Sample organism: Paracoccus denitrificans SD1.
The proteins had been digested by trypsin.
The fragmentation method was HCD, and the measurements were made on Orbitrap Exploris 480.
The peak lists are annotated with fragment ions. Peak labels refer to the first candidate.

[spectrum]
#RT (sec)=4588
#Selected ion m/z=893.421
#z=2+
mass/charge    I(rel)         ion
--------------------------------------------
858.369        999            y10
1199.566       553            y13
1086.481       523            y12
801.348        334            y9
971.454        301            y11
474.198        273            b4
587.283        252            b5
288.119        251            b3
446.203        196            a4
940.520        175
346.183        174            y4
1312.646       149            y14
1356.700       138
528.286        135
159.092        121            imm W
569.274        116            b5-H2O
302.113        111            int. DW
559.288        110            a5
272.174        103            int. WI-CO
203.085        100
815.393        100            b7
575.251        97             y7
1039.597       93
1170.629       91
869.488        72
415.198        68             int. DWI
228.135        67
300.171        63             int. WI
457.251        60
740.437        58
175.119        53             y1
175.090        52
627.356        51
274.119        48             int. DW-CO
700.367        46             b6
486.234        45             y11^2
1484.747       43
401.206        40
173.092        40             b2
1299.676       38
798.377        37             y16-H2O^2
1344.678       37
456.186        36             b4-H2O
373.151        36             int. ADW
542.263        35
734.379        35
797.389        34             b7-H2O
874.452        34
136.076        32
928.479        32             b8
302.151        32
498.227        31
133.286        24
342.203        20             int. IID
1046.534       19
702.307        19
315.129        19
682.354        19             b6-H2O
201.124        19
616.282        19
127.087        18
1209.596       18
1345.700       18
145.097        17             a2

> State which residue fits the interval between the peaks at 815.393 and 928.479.
A gap of 113.086 fits leucine or isoleucine (L/I), residue mass 113.084.

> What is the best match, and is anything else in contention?
TADWIIDIGPEGGDGGGR
Confidence: 99%

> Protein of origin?
UvrABC system protein A (uvrA, A1B4A0), residues 907 to 924.

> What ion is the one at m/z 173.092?
The peak at m/z 173.092 comes from b2, that is, the first 2 residues (TA), charge 1+.

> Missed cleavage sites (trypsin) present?
None present.